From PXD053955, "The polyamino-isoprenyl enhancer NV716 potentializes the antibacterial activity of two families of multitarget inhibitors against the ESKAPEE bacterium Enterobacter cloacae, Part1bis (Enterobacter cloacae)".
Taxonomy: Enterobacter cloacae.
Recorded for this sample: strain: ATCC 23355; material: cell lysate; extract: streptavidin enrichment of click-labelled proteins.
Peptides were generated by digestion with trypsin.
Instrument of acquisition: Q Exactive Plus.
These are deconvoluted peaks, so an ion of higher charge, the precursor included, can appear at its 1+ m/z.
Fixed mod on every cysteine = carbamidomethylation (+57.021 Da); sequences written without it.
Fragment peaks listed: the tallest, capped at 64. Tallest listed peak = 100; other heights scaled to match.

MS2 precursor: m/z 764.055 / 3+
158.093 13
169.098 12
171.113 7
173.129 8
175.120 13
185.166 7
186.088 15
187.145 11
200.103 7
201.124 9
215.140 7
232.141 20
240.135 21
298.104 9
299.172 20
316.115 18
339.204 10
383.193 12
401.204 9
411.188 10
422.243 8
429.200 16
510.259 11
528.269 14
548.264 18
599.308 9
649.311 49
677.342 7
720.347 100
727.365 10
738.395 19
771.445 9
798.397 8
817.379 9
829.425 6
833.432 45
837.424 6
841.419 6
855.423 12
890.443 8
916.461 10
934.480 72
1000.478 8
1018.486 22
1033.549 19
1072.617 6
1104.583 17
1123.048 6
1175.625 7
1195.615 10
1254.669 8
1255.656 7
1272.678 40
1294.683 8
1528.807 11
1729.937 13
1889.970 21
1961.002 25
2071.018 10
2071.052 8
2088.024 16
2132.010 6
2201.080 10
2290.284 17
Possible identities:
* EADIVAQAGYPAAVTIATNMAGR, very high, 99%
PTMs: none
Chemical formula: C98H160N28O33S
Theoretical neutral mass: 2289.1423 Da
Explained intensity: 71%
Bonds covered: 18 of 22
From protein: Protein translocase subunit SecA (secA, A0A6S5JML9)
Protein positions: 487-509
Observed mass: 2289.143 Da
Stretches of unproven order: E1-D3, N19-A21
What each peak is:
- 175.120: y1
- 232.141: y2
- 548.264: y5
- 649.311: y6
- 720.347: y7
- 833.432: y8
- 934.480: y9
- 1033.549: y10
- 1104.583: y11
- 1175.625: y12
- 1272.678: y13
- 316.115: b3
- 429.200: b4
- 528.269: b5
- 599.308: b6
- 727.365: b7
- 798.397: b8
- 855.423: b9
- 1018.486: b10
- 158.093: y1-NH3
- 916.461: y9-H2O
- 1254.669: y13-H2O
- 1255.656: y13-NH3
- 298.104: b3-H2O
- 411.188: b4-H2O
- 510.259: b5-H2O
- 1000.478: b10-H2O
- 401.204: a4
- 169.098: int PA
- 171.113: int VA
- 173.129: int VT-CO
- 187.145: int TI-CO
- 200.103: int AQ
- 201.124: int VT
- 215.140: int TI
- 240.135: int PAA
- 299.172: int VAQ
- 339.204: int PAAV